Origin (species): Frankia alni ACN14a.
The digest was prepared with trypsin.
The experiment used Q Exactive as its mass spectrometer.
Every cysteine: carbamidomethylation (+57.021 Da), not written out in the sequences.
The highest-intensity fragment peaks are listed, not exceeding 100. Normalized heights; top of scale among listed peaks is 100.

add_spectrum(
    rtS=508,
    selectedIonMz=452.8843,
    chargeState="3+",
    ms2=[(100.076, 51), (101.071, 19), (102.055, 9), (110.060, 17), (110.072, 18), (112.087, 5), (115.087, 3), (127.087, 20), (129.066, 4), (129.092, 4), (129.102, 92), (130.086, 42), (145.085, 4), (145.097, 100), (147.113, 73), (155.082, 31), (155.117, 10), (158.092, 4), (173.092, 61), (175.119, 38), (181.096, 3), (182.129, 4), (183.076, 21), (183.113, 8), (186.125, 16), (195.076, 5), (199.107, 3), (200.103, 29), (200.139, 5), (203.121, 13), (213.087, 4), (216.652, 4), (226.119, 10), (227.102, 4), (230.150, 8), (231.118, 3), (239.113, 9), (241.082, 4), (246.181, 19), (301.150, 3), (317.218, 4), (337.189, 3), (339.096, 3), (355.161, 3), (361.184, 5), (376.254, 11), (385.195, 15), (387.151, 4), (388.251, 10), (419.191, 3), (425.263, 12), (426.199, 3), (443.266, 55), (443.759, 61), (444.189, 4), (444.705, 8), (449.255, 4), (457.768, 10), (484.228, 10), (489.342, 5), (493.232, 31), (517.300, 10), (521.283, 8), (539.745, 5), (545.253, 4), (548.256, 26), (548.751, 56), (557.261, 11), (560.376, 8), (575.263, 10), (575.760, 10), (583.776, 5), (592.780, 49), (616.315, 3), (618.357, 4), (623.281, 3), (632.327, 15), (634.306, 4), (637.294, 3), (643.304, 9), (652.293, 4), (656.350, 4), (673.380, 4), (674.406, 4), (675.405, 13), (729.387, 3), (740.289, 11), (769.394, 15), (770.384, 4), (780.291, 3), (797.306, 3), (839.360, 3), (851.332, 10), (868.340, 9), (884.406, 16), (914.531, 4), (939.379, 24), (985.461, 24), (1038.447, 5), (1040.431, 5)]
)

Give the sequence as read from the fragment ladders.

Precursor m/z 452.8843 at 3+ works out to 1355.631 Da neutral mass.

Reading the y ions from the C-terminus, with water plus a proton (19.018) as the start:
y1 147.113: +128.095 = K
y2 246.181: +99.068 = V
y3 317.218: +71.037 = A
y4 388.251: +71.033 = A
y5 517.300: +129.049 = E
y6 632.327: +115.027 = D
y7 769.394: +137.067 = H
y8 884.406: +115.012 = D
y9 985.461: +101.055 = T
Last y -> MH+ (whole peptide): 371.18 = unidentified residues

Stepping through the b ions from the N-terminus, beginning from a proton (1.007):
b2 173.092: +172.085 = a gap that could be A + T
b? 1040.431: +867.339 = unidentified residues
Final b -> MH+ less water: 298.20 = unidentified residues

The complement of y 985.461 lies 199.09 from b 173.092: a gap that could be A + Q

Putting the steps together: [172.085][199.09]TDHDEAAVK. This is not a full sequence.

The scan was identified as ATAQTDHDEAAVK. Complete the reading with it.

- AT: calculated 172.085, observed 172.085
- AQ: calculated 199.096, observed 199.09
The whole peptide comes to 1355.632 Da, against 1355.631 measured.

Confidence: 99%
Fragment annotation: 147.113: y_1; 246.181: y_2; 317.218: y_3; 388.251: y_4; 517.300: y_5; 632.327: y_6; 769.394: y_7; 385.195: y_7++; 884.406: y_8; 985.461: y_9; 493.232: y_9++; 557.261: y_10++; 592.780: y_11++; 643.304: y_12++; 173.092: b_2; 1040.431: b_10; 129.102: y_1-H2O; 130.086: y_1-NH3; 484.228: y_9-H2O++; 548.256: y_10-H2O++; 548.751: y_10-NH3++; 583.776: y_11-H2O++; 634.306: y_12-H2O++; 155.082: b_2-H2O; 226.119: b_3-H2O; 355.161: b_4-NH3; 145.097: a_2; 200.103: AQ internal; 301.150: TAQ internal; 387.151: DEAA internal; 101.071: immonium Q; 102.055: immonium E; 110.072: immonium H